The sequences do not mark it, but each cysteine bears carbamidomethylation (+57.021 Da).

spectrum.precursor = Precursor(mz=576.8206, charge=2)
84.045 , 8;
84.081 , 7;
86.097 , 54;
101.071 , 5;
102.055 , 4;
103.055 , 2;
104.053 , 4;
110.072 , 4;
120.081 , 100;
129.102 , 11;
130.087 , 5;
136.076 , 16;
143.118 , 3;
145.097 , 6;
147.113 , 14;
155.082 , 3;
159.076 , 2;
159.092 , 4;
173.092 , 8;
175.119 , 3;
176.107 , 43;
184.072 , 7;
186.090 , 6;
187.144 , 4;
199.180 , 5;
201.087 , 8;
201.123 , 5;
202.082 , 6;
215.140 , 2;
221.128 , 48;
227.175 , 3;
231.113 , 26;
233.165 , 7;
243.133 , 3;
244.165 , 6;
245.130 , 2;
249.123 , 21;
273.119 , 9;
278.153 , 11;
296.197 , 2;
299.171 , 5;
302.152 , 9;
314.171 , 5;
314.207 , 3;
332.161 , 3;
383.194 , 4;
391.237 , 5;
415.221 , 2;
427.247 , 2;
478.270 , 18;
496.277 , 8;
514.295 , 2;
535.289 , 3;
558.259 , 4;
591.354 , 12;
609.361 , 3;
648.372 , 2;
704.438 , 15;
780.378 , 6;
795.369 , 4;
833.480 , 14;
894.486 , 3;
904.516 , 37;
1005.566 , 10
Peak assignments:
147.113	y1
278.153	y2
391.237	y3
478.270	y4
591.354	y5
704.438	y6
833.480	y7
904.516	y8
1005.566	y9
249.123	b2
129.102	y1-18
130.087	y1-17
231.113	b2-18
302.152	b3-18
221.128	a2
145.097	int(TA-28)
155.082	int(TA-18)
173.092	int(TA)
199.180	int(LI-28)
201.087	int(AE)
201.123	int(IS)
215.140	int(EL-28)
227.175	int(LI)
243.133	int(EL)
245.130	int(IM)
296.197	int(LIS-18)
314.171	int(AEL)
314.207	int(LIS)
415.221	int(TAEL)
84.045	imm(E-18)
84.081	imm(K-17)
86.097	imm(L/I)
102.055	imm(E)
104.053	imm(M)
120.081	imm(F)
Proposed peptides: {"FTAELISIMK": "99%"}
Elemental formula: C53H89N11O15S; Theoretical neutral mass: 1151.6260 Da; Error: +0.5 ppm; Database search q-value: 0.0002; Protein: Uncharacterized protein (NEMVEDRAFT_v1g177378, A7RG04); Order not fixed by the main ion series: none

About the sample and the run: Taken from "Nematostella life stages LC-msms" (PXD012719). The biological source of the sample is Nematostella vectensis. The digest was prepared with trypsin. MS/MS acquired on Q Exactive. The software merged each recognised isotope cluster into one peak at charge 1.